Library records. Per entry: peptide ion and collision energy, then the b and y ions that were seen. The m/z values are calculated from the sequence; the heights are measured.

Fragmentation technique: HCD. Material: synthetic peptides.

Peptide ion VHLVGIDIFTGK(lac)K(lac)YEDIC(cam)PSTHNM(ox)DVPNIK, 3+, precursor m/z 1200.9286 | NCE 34
147.113[13] <y1+>
237.135[99] <b2+>
260.197[7] <y2+>
350.219[100] <b3+>
449.287[11] <b4+>
471.293[76] <y4+>
506.309[18] <b5+>
570.361[20] <y5+>
619.393[9] <b6+>
734.420[8] <b7+>
847.504[7] <b8+>
1368.658[14] <y12+>

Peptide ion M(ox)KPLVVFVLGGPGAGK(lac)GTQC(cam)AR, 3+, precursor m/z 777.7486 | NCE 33
175.119[100] <y1+>
276.138[36] <b2+>
585.343[25] <b5+>
616.296[78] <y12++>
831.480[71] <b7+>
930.548[31] <b8+>
949.452[32] <y8+>
1231.585[46] <y12+>
1288.606[26] <y13+>

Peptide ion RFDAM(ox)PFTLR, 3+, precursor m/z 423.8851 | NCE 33
175.119[29] <y1+>
210.106[1] <b3++>
245.624[1] <b4++>
288.203[7] <y2+>
304.177[4] <b2+>
317.190[4] <y5++>
389.251[21] <y3+>
419.204[74] <b3+>
490.241[100] <b4+>
536.319[18] <y4+>
633.372[66] <y5+>
637.276[13] <b5+>